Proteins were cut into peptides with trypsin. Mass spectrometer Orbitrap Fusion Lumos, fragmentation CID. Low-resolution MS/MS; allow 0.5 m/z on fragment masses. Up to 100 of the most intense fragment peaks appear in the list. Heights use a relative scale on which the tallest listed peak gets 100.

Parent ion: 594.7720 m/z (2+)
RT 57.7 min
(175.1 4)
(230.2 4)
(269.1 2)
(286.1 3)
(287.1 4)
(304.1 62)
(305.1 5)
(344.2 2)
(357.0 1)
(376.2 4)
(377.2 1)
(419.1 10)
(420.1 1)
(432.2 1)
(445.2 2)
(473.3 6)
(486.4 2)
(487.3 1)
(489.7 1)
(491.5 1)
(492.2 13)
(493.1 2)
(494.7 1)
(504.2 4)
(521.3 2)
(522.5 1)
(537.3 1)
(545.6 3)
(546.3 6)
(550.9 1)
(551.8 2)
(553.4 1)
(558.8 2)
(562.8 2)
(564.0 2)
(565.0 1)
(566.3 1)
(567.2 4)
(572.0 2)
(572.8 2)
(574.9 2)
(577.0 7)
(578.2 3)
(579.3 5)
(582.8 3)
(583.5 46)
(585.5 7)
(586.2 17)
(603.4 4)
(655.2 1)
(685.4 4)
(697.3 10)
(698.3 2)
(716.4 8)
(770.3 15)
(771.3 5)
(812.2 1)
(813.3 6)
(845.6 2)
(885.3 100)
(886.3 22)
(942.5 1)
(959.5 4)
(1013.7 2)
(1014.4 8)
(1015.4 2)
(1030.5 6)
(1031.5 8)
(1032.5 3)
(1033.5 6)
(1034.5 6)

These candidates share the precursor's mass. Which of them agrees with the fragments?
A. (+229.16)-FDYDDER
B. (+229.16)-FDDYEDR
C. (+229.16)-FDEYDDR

A. Per candidate, the matched b and y ions number 11 for A, 8 for B and 6 for C.

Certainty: firm
What each peak is: 175.1 (y1) | 286.1 (y2-18) | 287.1 (y2-17) | 304.1 (y2) | 419.1 (y3) | 420.1 (y3 M+1) | 492.2 (b2) | 493.1 (b2 M+1) | 697.3 (y5) | 698.3 (y5 M+1) | 770.3 (b4) | 771.3 (b4 M+1) | 885.3 (b5) | 886.3 (b5 M+1) | 1014.4 (b6) | 1015.4 (b6 M+1)